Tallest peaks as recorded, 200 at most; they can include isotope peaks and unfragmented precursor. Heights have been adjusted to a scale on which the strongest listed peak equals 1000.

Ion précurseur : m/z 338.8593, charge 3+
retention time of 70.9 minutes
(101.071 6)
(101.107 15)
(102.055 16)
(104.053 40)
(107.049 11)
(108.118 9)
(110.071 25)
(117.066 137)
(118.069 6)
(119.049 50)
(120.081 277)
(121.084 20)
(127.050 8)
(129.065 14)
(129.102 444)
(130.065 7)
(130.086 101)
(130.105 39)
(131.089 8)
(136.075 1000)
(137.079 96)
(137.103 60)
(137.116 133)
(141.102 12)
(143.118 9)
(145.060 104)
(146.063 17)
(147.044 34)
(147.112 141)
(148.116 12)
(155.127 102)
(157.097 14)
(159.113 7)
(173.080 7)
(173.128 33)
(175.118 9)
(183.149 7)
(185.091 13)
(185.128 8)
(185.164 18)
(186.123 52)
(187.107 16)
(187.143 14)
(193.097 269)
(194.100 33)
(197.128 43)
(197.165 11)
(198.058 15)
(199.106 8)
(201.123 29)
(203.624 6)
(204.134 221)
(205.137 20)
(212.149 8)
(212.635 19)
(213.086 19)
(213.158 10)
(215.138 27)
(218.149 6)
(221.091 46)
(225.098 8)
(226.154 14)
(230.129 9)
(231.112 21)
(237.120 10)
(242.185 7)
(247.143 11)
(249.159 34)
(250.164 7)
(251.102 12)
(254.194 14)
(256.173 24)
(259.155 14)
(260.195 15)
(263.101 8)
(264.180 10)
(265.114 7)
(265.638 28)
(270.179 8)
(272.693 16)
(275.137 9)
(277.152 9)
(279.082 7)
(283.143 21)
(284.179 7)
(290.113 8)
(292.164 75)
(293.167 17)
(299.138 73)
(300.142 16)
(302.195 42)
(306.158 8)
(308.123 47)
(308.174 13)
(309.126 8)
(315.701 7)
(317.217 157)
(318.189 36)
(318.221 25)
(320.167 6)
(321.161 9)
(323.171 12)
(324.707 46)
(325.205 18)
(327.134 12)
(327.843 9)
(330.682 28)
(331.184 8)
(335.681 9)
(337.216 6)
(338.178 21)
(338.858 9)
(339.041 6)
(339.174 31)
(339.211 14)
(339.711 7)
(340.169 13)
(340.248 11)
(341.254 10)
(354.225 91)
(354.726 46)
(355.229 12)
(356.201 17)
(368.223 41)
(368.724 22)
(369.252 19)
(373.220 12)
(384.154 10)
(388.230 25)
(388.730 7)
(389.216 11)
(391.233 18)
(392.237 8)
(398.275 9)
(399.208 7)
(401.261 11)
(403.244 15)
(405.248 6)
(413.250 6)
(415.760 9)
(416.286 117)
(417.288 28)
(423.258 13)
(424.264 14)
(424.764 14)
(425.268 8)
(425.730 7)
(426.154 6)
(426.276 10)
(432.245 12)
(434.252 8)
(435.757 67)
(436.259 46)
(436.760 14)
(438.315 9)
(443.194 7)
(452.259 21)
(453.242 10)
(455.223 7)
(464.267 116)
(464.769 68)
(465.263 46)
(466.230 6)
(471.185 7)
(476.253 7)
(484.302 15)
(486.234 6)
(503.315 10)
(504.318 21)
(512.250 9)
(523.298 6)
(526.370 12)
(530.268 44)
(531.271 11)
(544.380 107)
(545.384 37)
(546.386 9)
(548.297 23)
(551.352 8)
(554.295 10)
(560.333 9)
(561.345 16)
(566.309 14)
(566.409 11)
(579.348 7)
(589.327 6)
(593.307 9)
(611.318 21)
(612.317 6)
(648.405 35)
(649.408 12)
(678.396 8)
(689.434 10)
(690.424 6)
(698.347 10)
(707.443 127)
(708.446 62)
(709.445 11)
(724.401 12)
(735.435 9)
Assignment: SGYYKVLGK
Reliability: very high, 99%
Modified residues: none
Molecular formula: C48H75N11O13
Intensity explained: 64%
Taxon: Homo sapiens
Order not shown by the fragments: none
Fragment annotation:
147.112 y1
204.134 y2
317.217 y3
159.113 y3++
416.286 y4
544.380 y5
272.693 y5++
707.443 y6
354.225 y6++
435.757 y7++
464.267 y8++
145.060 b2
308.123 b3
471.185 b4
698.347 b6
129.102 y1-H2O
130.086 y1-NH3
186.123 y2-H2O
187.107 y2-NH3
398.275 y4-H2O
264.180 y5-NH3++
127.050 b2-H2O
290.113 b3-H2O
425.730 b8-H2O++
117.066 a2
443.194 a4
338.858 prec+++
185.164 internal VL-CO
193.097 internal GY-CO
213.158 internal VL
221.091 internal GY
270.179 internal VLG
292.164 internal YK
299.138 internal YY-CO
327.134 internal YY
341.254 internal KVL
384.154 internal GYY
391.233 internal YKV
504.318 internal YKVL
512.250 internal GYYK
554.295 internal YYKV
101.107 imm(K)
136.075 imm(Y)
118.069 a2 isotope
130.105 y1-H2O isotope
131.089 y1-NH3 isotope
137.079 imm(Y) isotope
146.063 b2 isotope
148.116 y1 isotope
194.100 internal GY-CO isotope
205.137 y2 isotope
293.167 internal YK isotope
300.142 internal YY-CO isotope
309.126 b3 isotope
318.221 y3 isotope
354.726 y6++ isotope
355.229 y6++ 2nd isotope
392.237 internal YKV isotope
417.288 y4 isotope
436.259 y7++ isotope
436.760 y7++ 2nd isotope
464.769 y8++ isotope
545.384 y5 isotope
546.386 y5 2nd isotope
708.446 y6 isotope
709.445 y6 2nd isotope

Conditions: Source species: Homo sapiens. Sample details: material: prostate tissue (FFPE radical prostatectomy); extract: whole cell protein extract, SAX fractionated; method: Super-SILAC spike-in reference, Q Exactive. Proteolysis was carried out with trypsin. Fragmentation was done with HCD.